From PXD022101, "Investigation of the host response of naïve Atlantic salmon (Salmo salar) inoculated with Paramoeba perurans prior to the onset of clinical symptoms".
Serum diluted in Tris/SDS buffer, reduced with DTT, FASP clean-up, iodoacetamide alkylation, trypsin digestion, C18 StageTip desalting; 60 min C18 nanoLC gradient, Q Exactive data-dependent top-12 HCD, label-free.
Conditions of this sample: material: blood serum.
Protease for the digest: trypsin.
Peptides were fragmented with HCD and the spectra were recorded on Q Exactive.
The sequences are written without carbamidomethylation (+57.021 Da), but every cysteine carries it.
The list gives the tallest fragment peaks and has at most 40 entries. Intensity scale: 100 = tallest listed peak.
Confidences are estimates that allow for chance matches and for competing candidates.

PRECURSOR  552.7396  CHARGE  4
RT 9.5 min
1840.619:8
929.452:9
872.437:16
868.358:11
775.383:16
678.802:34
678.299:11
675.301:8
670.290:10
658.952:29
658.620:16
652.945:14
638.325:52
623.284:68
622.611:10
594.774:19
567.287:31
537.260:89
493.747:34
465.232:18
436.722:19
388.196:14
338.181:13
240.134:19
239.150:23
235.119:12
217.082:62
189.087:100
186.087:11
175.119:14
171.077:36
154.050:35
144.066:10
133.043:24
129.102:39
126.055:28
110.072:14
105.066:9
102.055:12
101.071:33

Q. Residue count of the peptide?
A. 20 residues in total.

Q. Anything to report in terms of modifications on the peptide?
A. None.

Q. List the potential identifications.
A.
1. SEQKDSCQGDSGGPHATQYR	99%

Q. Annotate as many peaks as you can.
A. {"immonium Q": 101.071, "immonium E": 102.055, "immonium H": 110.072, "immonium C(cam)": 133.043, "y1": 175.119, "int. QG": 186.087, "a2": 189.087, "b2": 217.082, "int. PH": 235.119, "y2": 338.181, "y6^2": 388.196, "y7^2": 436.722, "y8^2": 465.232, "y9^2": 493.747, "y10^2": 537.260, "y4": 567.287, "y11^2": 594.774, "y12^2": 623.284, "y5": 638.325, "y13-NH3^2": 678.802, "y6": 775.383, "y16^2": 868.358, "y7": 872.437, "y8": 929.452}

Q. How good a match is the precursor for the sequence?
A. A theoretical m/z of 552.7397 puts the error at -0.2 ppm.

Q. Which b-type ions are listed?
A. b2.

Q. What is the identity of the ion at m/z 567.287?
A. At m/z 567.287: y4, corresponding to the last 4 residues (TQYR), charge 1+.